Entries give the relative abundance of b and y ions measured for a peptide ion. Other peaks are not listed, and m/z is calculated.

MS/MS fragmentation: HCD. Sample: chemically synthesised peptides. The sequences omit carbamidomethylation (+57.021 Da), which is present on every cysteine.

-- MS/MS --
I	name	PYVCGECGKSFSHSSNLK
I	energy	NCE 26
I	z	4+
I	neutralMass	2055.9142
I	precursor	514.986
147.11 ... 14 = y1
261.12 ... 33 = b2
360.19 ... 5 = b3
451.22 ... 14 = y12+++
461.27 ... 5 = y4
503.88 ... 10 = b13+++
513.24 ... 14 = y14+++
520.22 ... 5 = b4
548.30 ... 24 = y5
566.58 ... 67 = y15+++
596.31 ... 10 = y11++
599.61 ... 100 = y16+++
653.96 ... 43 = y17+++
676.32 ... 14 = y12++
706.29 ... 5 = b6
769.36 ... 29 = y14++
849.37 ... 29 = y15++

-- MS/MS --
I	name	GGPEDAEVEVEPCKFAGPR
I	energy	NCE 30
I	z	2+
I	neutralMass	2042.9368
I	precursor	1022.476
272.17 ... 10 = y2
400.23 ... 7 = y4
456.17 ... 14 = b5
547.30 ... 11 = y5
656.25 ... 36 = b7
755.32 ... 13 = b8
794.89 ... 14 = y14++
932.48 ... 100 = y8
965.45 ... 22 = y17++
1061.52 ... 58 = y9
1160.59 ... 43 = y10
1289.63 ... 55 = y11
1388.70 ... 40 = y12
1517.74 ... 10 = y13

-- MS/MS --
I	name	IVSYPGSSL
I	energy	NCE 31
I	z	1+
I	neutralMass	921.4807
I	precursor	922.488
213.16 ... 10 = b2
219.13 ... 2 = y2
300.19 ... 10 = b3
306.17 ... 3 = y3
460.24 ... 100 = y5
623.30 ... 9 = y6

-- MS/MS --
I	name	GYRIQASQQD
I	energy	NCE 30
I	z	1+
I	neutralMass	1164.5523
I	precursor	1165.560
221.09 ... 14 = b2
262.10 ... 13 = y2
377.19 ... 36 = b3
490.28 ... 15 = b4
618.34 ... 29 = b5
904.46 ... 29 = b8
1032.52 ... 100 = b9

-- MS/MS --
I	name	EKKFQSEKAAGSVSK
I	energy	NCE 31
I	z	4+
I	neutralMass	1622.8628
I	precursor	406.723
147.11 ... 19 = y1
210.63 ... 3 = y4++
234.14 ... 41 = y2
258.14 ... 2 = b2
274.66 ... 2 = y6++
310.17 ... 1 = y7++
333.21 ... 12 = y3
374.22 ... 6 = y8++
402.22 ... 100 = b11+++
413.55 ... 2 = y12+++
420.25 ... 12 = y4
438.74 ... 4 = y9++
456.25 ... 4 = y13+++
477.27 ... 41 = y5
482.26 ... 12 = y10++
493.26 ... 3 = b14+++
498.95 ... 4 = y14+++
503.27 ... 1 = b8++
538.79 ... 2 = b9++
546.29 ... 1 = y11++
548.30 ... 22 = y6
619.34 ... 11 = y7
619.82 ... 4 = y12++
646.34 ... 3 = b12++
683.87 ... 1 = y13++
747.44 ... 2 = y8
748.40 ... 2 = b6
877.44 ... 1 = b7

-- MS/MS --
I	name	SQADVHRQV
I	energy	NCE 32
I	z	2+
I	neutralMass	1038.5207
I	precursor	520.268
216.10 ... 64 = b2
270.16 ... 4 = y4++
287.14 ... 12 = b3
319.69 ... 8 = y5++
377.20 ... 6 = y6++
397.70 ... 4 = b7++
402.16 ... 11 = b4
402.25 ... 24 = y3
412.72 ... 18 = y7++
461.73 ... 7 = b8++
501.23 ... 4 = b5
539.30 ... 44 = y4
638.37 ... 37 = y5
753.40 ... 44 = y6
794.39 ... 5 = b7
824.44 ... 100 = y7

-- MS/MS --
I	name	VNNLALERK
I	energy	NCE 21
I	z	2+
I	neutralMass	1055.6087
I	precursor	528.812
147.11 ... 5 = y1
214.12 ... 33 = b2
303.21 ... 31 = y2
328.16 ... 37 = b3
422.26 ... 36 = y7++
432.26 ... 19 = y3
441.25 ... 28 = b4
479.28 ... 61 = y8++
512.28 ... 9 = b5
545.34 ... 32 = y4
616.38 ... 100 = y5
729.46 ... 26 = y6
754.41 ... 6 = b7
843.50 ... 47 = y7
910.51 ... 8 = b8